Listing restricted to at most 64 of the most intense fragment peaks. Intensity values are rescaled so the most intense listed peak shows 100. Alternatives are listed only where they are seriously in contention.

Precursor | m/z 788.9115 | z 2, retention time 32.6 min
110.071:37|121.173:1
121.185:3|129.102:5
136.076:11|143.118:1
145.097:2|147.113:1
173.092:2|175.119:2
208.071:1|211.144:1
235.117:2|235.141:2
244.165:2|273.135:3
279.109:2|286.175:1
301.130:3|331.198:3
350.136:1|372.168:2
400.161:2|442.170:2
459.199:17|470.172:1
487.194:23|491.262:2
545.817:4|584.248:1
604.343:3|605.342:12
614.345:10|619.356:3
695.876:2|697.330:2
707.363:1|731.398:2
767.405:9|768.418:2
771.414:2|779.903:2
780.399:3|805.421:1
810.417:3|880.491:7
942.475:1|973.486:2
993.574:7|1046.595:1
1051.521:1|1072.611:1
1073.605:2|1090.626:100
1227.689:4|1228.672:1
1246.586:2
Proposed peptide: DAYHPLLYLTNTR, probability 99%
Chemical formula: C72H109N19O21; Calculated monoisotopic mass: 1575.8045 Da; Error: +2.5 ppm; Share of listed intensity explained: 86%; Bonds covered: 10 of 12; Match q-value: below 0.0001; Organism: Cellulophaga lytica; Measured neutral mass: 1575.808 Da; Order not shown by the fragments: T10-T12
Interpreted peaks:
imm. H 110.071
imm. Y 136.076
y1 175.119
int PL 211.144
int HP 235.117
int YH-CO 273.135
int YH 301.130
b3 350.136
int AYH 372.168
a4 459.199
b4 487.194
y4 491.262
y9^2 545.817
b5 584.248
y5 604.343
y10-H2O^2 605.342
y10^2 614.345
y11^2 695.876
b6 697.330
y12^2 731.398
y6 767.405
precursor-H2O^2 779.903
precursor-NH3^2 780.399
b7 810.417
y7 880.491
b8 973.486
y8 993.574
y9-H2O 1072.611
y9-NH3 1073.605
y9 1090.626
y10 1227.689

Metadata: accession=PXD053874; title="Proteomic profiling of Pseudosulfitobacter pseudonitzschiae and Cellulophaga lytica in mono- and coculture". The study's record names Cellulophaga lytica and Pseudosulfitobacter pseudonitzschiae. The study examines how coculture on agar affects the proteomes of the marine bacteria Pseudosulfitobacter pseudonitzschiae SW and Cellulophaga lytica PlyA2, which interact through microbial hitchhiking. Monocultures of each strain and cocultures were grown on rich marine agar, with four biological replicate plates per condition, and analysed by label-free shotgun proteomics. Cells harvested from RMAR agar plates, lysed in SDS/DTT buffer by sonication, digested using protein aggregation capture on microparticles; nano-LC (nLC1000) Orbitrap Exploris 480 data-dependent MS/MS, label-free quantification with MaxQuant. Recorded for this sample: material: cells from agar colonies; medium: RMAR agar (1.2% agar). Protease: trypsin. The spectra come from Orbitrap Exploris 480, and fragmentation was by HCD.